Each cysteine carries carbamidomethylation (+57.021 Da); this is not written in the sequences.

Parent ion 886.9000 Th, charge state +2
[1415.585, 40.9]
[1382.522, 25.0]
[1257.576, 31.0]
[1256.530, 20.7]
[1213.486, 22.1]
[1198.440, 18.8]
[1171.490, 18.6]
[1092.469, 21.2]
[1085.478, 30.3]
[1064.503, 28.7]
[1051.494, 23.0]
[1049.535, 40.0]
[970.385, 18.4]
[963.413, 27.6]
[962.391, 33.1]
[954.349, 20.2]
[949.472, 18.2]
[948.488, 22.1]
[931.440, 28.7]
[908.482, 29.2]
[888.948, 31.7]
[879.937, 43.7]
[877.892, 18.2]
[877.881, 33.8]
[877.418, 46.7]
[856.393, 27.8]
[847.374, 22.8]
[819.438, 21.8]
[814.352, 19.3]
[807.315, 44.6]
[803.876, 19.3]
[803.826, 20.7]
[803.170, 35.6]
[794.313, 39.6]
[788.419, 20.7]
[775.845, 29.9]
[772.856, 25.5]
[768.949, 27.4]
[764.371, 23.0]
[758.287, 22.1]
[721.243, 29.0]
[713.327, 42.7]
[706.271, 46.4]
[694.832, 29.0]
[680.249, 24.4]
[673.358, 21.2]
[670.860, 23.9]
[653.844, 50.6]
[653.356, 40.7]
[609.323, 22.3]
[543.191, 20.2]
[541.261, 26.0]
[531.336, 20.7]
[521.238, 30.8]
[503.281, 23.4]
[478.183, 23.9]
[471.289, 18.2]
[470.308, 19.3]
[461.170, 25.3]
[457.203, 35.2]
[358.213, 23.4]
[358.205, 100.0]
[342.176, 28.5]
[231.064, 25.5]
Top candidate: DNTETYTEANYLPNK
Probability correct: 0.90
Modified residues: none
Theoretical neutral mass: 1771.7901 Da
Error: -2.6 ppm
Bonds covered: 5 of 14
From protein: dolichyl-phosphooligosaccharide-protein glycotransferase (NEF87_003538, A0ABY6HV96)
Species: Candidatus Lokiarchaeum
Residues whose order the peaks leave open: D1-Y6, A9-Y11, P13-K15
Interpreted peaks: [(358.205, "y3"), (471.289, "y4"), (819.438, "y7"), (948.488, "y8"), (1049.535, "y9"), (1415.585, "b12"), (931.440, "y8-NH3"), (713.327, "y12-NH3++"), (706.271, "b6-H2O"), (807.315, "b7-H2O"), (877.892, "precursor-H2O++")]

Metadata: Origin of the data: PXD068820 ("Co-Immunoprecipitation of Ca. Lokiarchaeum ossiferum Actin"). The sample was prepared from Candidatus Lokiarchaeum ossiferum. Sample conditions: material: formaldehyde-crosslinked cell lysate; treatment: IgG beads (control); extract: immunoprecipitation, on-bead digest. Proteins were digested with trypsin. Tandem mass spectra were obtained on timsTOF HT.